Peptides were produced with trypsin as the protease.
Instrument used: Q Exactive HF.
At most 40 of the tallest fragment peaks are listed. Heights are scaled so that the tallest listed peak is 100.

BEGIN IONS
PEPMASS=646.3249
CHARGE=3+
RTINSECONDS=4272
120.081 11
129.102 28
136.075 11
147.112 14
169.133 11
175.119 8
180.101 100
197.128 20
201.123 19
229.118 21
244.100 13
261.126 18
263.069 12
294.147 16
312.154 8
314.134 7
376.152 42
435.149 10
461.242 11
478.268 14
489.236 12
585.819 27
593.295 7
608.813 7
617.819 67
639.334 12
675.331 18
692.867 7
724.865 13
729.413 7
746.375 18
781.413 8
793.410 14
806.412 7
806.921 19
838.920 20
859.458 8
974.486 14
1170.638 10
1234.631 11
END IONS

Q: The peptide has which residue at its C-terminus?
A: Lysine (K)

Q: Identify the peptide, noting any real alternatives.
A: LM(+15.99)DIVDPTDKTVDALM(+15.99)K 99%

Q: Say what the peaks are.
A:
y1-H2O 129.102
y1 147.112
b2-CH4SO 197.128
int. TV 201.123
int. DI 229.118
b2 261.126
int. M(+15.99)D 263.069
y2 294.147
b3-CH4SO 312.154
int. DPT 314.134
b3 376.152
y4-NH3 461.242
y4 478.268
b4 489.236
y11-CH4SO++ 585.819
y5 593.295
y11-H2O++ 608.813
y11++ 617.819
b6-CH4SO 639.334
y12++ 675.331
y13-CH4SO++ 692.867
y13++ 724.865
y7-CH4SO 729.413
y14++ 781.413
y7 793.410
y15-CH4SO++ 806.921
y15++ 838.920
y11-CH4SO 1170.638
y11 1234.631